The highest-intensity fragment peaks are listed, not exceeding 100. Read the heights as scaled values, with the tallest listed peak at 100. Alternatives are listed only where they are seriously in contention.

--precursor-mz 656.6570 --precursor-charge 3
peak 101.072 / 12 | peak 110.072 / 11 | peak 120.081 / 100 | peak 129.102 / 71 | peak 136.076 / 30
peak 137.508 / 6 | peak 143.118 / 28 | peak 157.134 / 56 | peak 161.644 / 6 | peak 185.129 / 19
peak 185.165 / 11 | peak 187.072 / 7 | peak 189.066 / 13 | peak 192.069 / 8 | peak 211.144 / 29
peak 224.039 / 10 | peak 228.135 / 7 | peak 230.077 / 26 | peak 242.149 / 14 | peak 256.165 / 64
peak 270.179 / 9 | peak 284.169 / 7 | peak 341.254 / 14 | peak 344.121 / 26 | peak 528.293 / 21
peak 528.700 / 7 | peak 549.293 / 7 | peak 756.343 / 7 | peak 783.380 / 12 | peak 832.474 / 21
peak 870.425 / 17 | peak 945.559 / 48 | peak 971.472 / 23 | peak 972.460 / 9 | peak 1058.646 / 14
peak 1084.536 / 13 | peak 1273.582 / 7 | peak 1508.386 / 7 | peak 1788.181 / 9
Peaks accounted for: 549.293: y5, 783.380: y7, 870.425: y8, 971.472: y9, 1084.536: y10, 230.077: b2, 344.121: b3, 756.343: b7, 129.102: y1-18, 101.072: imm Q, 120.081: imm F
First choice: DNNIGEIQITSFSETTAK, probability 90%
Formula: C83H134N22O33
Matched intensity: 39%
Cleavages seen: 8 of 17
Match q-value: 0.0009
Protein match: Carboxy-terminal processing protease CtpA (ctpA, O34666)
Species: Bacillus subtilis
Observed mass: 1966.949 Da
Stretches of unproven order: D1-N2, I4-I7, F12-S13, E14-K18

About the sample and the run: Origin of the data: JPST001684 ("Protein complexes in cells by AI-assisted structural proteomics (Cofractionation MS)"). Source organism: Bacillus subtilis subsp. subtilis str. 168. Sample conditions: strain: 168. The protein sample was treated with trypsin for digestion. Mass spectrometer: Q Exactive.